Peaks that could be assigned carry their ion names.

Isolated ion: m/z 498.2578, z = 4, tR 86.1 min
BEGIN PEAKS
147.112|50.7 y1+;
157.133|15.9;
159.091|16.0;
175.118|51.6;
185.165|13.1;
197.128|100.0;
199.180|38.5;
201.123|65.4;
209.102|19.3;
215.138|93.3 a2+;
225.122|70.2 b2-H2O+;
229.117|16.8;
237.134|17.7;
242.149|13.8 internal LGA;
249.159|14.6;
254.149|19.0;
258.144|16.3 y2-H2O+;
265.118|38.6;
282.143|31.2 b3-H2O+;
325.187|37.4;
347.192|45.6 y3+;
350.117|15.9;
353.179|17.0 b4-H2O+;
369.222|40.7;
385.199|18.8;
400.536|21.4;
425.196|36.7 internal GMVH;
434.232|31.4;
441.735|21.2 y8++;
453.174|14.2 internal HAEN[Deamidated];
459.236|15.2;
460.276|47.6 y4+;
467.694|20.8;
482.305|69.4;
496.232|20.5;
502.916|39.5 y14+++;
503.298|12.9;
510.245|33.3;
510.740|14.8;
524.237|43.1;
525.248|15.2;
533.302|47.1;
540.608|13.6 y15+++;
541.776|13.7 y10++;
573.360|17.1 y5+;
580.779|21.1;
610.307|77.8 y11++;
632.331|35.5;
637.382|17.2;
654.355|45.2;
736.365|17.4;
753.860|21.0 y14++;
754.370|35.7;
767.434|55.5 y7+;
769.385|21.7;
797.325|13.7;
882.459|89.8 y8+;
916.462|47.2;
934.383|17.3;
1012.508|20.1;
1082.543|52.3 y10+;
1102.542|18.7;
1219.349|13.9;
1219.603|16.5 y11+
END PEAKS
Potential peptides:
- ELGALGMVHAEN[Deamidated]GHLIAEK (99%)
Mods: deamidation on N12
Molecular formula: C86H140N24O28S
Monoisotopic mass: 1988.9990 Da
Precursor error: +1.6 ppm
Explained intensity: 41%
Cleavages seen: 10 of 18

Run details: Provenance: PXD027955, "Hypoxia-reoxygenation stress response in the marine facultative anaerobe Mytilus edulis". The specimen is from Mytilus edulis. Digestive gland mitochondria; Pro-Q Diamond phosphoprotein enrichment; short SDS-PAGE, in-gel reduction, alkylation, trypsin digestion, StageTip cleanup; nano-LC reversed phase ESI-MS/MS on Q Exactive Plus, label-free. Recorded for this sample: material: digestive gland mitochondria; extract: phosphoprotein enrichment; treatment: normoxic control. The protease here was trypsin.